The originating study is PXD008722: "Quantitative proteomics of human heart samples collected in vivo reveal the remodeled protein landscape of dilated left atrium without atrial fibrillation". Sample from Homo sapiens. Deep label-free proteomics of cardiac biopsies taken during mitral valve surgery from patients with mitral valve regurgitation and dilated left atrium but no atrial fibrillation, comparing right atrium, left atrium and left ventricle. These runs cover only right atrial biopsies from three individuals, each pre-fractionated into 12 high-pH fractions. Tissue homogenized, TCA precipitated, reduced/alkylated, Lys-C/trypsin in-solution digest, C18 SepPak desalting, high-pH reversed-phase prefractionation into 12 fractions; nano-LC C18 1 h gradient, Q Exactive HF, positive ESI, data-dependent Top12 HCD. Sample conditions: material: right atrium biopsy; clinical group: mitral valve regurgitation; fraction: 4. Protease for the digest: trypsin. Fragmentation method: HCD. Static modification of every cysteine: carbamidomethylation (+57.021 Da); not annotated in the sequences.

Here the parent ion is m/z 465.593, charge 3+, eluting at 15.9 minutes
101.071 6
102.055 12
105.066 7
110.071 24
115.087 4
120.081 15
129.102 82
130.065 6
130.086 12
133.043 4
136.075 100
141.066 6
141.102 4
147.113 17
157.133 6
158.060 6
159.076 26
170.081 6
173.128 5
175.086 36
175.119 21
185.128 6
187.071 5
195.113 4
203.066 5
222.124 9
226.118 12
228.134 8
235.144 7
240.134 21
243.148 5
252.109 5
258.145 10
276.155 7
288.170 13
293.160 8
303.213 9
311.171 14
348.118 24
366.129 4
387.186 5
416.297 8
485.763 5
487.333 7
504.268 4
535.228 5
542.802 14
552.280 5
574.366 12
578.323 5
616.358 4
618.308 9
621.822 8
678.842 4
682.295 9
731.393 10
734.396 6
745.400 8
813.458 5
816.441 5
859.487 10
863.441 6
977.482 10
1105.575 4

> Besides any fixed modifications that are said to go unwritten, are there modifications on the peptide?
Yes, specifically cyclisation to pyroglutamate on the N-terminus.

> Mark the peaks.
147.113 [y1 +K]; 276.155 [y2 +E]; 504.268 [y4 +VE]; 618.308 [y5 +N]; 731.393 [y6 +L]; 859.487 [y7 +K]; 542.802 [y9^2+ +PQ]; 578.323 [y10^2+ +A]; 240.134 [b2 +(pyro)-QK]; 311.171 [b3 +A]; 129.102 [y1-18]; 130.086 [y1-17]; 258.145 [y2-18]; 387.186 [y3-18]; 485.763 [y8-17^2+]; 222.124 [b2-18]; 293.160 [b3-18]; 101.071 [imm Q]; 102.055 [imm E]

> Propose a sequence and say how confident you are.
1) (pyro)-QKAPQKLNVEEK (very strong, 99%)

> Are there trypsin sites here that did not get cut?
missed=2; after K2 and K6.

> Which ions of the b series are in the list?
b2 and b3.

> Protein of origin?
Cardiomyopathy-associated protein 5 (CMYA5, Q8N3K9), residues 3070 to 3081.

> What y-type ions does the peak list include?
y1, y2, y4, y5, y6, y7, y9 and y10.